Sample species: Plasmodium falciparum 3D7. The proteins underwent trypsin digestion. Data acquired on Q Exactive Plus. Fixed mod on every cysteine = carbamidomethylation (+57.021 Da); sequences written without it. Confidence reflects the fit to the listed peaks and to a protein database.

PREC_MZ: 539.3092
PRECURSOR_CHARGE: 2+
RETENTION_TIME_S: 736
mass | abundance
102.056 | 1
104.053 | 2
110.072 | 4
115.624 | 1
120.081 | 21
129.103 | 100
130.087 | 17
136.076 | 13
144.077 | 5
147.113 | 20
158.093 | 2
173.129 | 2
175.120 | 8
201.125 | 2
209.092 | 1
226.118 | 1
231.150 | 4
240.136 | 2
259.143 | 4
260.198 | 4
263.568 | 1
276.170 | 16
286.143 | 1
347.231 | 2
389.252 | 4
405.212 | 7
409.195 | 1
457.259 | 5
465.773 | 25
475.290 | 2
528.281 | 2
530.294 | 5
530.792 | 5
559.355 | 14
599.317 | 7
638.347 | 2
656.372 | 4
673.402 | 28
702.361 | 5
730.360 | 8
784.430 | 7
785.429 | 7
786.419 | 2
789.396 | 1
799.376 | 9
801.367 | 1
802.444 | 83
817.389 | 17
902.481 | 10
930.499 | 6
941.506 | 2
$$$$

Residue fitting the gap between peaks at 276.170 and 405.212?
gap=129.042; residue=glutamate (E); residue mass=129.043

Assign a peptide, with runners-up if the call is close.
FKENGLITR
Certainty: 0.99
Lower-ranked matches: nothing close

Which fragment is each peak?
102.056 (Imm-E), 120.081 (Imm-F), 158.093 (y1-NH3), 175.120 (y1), 259.143 (b2-NH3), 276.170 (b2), 389.252 (y3), 405.212 (b3), 457.259 (y8-NH3++), 465.773 (y8++), 530.294 (prec-H2O++), 530.792 (prec-NH3++), 559.355 (y5), 656.372 (y6-NH3), 673.402 (y6), 784.430 (b7-H2O), 785.429 (b7-NH3), 802.444 (b7)

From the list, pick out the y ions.
y1, y3, y5, y6 and y8.